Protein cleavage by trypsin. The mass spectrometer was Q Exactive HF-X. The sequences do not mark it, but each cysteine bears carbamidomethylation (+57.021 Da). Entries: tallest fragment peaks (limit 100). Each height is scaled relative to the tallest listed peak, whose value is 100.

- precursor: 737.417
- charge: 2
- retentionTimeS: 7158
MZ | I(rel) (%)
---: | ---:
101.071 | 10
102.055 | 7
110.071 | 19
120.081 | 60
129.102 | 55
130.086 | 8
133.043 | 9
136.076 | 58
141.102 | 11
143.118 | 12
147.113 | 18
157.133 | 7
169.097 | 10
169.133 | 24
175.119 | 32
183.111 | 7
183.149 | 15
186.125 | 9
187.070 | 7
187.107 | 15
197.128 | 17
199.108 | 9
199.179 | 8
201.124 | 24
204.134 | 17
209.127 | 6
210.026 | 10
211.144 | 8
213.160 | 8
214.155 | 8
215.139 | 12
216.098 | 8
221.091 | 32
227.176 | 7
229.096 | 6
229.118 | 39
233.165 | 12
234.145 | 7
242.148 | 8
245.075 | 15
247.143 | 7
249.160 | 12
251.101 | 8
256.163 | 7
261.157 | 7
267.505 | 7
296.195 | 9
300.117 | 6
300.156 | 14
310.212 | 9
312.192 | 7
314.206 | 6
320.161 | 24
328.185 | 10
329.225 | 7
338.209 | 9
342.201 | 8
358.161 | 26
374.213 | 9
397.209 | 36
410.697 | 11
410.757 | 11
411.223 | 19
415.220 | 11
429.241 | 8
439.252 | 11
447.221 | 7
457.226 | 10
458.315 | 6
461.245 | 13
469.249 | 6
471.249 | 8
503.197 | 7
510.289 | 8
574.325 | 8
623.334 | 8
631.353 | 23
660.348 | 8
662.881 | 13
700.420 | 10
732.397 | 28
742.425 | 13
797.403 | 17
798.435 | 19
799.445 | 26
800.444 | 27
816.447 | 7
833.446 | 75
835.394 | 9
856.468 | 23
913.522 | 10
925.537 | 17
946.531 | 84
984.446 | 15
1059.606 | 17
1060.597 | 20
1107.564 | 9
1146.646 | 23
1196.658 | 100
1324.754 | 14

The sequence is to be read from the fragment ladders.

The precursor at m/z 737.417 with charge 2+ has a neutral mass of 1472.819 Da.

y ladder as read from the C-terminus, with water plus a proton (19.018) as the base:
y1 175.119: +156.101 = R
y? 374.213: +199.094 = a gap (could be A + Q, in either order)
y? 461.245: +87.032 = S
y? 574.325: +113.080 = L/I
y? 631.353: +57.028 = G
y? 732.397: +101.044 = T
y? 833.446: +101.049 = T
y? 946.531: +113.085 = L/I
y? 1059.606: +113.075 = L/I
y? 1146.646: +87.040 = S
Remainder from the last y ion to MH+: 327.18 = unidentified residues

b series (read from the N-terminus; start 1.007, a proton):
b2 229.118: +228.111 = a gap (could be D + L/I, or E + V, or M + P, in either order)
b3 328.185: +99.067 = V
b4 415.220: +87.035 = S
b? 742.425: +327.205 = unidentified residues

These steps get as far as <228.111>VSLLTTGLS<199.094>R, leaving the gaps open. Any L could be I.

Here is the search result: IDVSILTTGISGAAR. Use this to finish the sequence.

228.111 Da is ID, whose residues add up to 228.111.
199.094 Da is GAA, whose residues add up to 199.096.
Total: 1472.820 Da calculated, 1472.819 Da from the precursor.

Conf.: very high, 99%
Ion assignments: 946.531 (y(10)); 833.446 (y(9)); 229.118 (b(2)); 397.209 (b(4)-H2O); 175.119 (y(1)); 732.397 (y(8)); 201.124 (a(2)); 631.353 (y(7)); 1146.646 (y(12)); 1059.606 (y(11)); 742.425 (b(7)); 461.245 (y(5)); 415.220 (b(4)); 328.185 (b(3)); 374.213 (y(4)); 296.195 (internal SIL-H2O); 510.289 (b(5)-H2O); 574.325 (y(6)); 216.098 (internal SGA); 314.206 (internal SIL)